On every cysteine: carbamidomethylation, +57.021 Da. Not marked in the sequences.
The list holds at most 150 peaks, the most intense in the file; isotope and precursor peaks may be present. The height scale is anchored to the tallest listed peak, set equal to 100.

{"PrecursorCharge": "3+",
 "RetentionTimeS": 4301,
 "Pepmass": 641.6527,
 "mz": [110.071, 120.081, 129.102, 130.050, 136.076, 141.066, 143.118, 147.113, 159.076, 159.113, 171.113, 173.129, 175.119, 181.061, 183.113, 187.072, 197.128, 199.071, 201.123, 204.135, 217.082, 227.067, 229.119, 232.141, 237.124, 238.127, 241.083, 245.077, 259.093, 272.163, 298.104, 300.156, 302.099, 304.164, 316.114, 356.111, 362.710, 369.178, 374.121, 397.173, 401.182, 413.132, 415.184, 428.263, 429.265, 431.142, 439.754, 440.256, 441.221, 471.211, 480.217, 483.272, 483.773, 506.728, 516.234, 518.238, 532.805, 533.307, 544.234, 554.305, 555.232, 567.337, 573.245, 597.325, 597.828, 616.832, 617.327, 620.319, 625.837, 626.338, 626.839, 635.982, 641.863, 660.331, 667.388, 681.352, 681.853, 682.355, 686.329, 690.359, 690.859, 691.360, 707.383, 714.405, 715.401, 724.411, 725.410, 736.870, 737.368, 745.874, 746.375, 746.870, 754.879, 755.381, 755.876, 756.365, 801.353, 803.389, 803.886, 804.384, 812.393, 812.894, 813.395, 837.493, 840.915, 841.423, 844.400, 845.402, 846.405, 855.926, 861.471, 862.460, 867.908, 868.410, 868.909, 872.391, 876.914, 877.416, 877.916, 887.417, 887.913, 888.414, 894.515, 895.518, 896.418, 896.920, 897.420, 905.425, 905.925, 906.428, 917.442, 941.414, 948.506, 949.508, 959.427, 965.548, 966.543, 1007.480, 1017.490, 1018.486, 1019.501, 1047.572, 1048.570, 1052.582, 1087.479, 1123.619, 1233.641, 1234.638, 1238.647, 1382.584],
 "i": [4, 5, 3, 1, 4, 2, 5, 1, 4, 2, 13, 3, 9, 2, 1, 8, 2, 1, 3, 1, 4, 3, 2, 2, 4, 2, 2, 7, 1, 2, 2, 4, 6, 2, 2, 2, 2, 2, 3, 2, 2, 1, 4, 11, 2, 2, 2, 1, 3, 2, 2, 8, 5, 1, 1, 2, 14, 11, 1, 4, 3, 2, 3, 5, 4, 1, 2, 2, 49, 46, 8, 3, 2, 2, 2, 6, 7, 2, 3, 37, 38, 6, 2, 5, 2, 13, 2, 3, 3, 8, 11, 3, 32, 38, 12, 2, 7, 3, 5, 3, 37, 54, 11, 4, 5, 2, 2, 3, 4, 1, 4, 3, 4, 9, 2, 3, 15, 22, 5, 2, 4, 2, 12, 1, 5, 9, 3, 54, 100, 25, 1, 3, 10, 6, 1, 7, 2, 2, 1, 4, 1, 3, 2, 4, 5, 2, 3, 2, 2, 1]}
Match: LGEDEEGEVSFFRPVGR
Conf.: 0.90
Modified residues: none
Chemical formula: C84H127N23O29
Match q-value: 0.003
Source protein: RNA polymerase I specific transcription initiation factor RRN3 (TGME49_238880, S8F4W9)
Position in protein: 537-553
Organism: Toxoplasma gondii
Residues whose order the peaks leave open: F11-R13, P14-V15
What each peak is: immonium F at 120.08; a2 at 143.12; internal-GE-CO at 159.08; b2 at 171.11; y1 at 175.12; internal-GE at 187.07; internal-PV at 197.13; internal-EV-CO at 201.12; internal-ED-CO at 217.08; internal-ED-H2O at 227.07; internal-EV at 229.12; y2 at 232.14; internal-EE-H2O at 241.08; internal-ED at 245.08; internal-EE at 259.09; a3 at 272.16; internal-EEG-H2O at 298.10; b3 at 300.16; internal-GED at 302.10; internal-EEG at 316.11; internal-EDE-H2O at 356.11; internal-EDE at 374.12; b4-H2O at 397.17; b4 at 415.18; y4 at 428.26; y4 iso1 at 429.27; internal-GEDE at 431.14; y7++ at 439.75; y7++ iso1 at 440.26; y8++ at 483.27; y8++ iso1 at 483.77; y9++ at 532.81; y9++ iso1 at 533.31; y5-NH3 at 567.34; y10++ at 597.33; y10++ iso1 at 597.83; y11-H2O++ at 616.83; y11-NH3++ at 617.33; y11++ at 625.84; y11++ iso1 at 626.34; y11++ iso2 at 626.84; y12-H2O++ at 681.35; y12-H2O++ iso1 at 681.85; y12-H2O++ iso2 at 682.36; y12++ at 690.36; y12++ iso1 at 690.86; y12++ iso2 at 691.36; y6-NH3 at 714.41; y13-H2O++ at 745.87; y13-H2O++ iso1 at 746.38; y13-H2O++ iso2 at 746.87; y13++ at 754.88; y13++ iso1 at 755.38; y13++ iso2 at 755.88; y14-H2O++ at 803.39; y14-NH3++ at 803.89; y14-NH3++ iso1 at 804.38; y14++ at 812.39; y14++ iso1 at 812.89; y14++ iso2 at 813.40; b15++ at 846.41; y7-NH3 at 861.47; y15-H2O++ at 867.91; y15-NH3++ at 868.41; y15-NH3++ iso1 at 868.91; y15++ at 876.91; y15++ iso1 at 877.42; y15++ iso2 at 877.92; y16-H2O++ at 896.42; y16-NH3++ at 896.92; y16-NH3++ iso1 at 897.42; y16++ at 905.43; y16++ iso1 at 905.93; y16++ iso2 at 906.43; y8-NH3 at 948.51; y8-NH3 iso1 at 949.51; y9-NH3 at 1047.57; y9-NH3 iso1 at 1048.57; y11-NH3 at 1233.64; y11-NH3 iso1 at 1234.64

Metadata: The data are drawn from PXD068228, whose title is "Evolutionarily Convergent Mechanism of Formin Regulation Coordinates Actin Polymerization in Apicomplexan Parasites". Taxonomy: Toxoplasma gondii ME49. Sample conditions: strain: ME49; extract: in-gel tryptic digest. Digestion enzyme: trypsin. Instrument: Orbitrap Eclipse.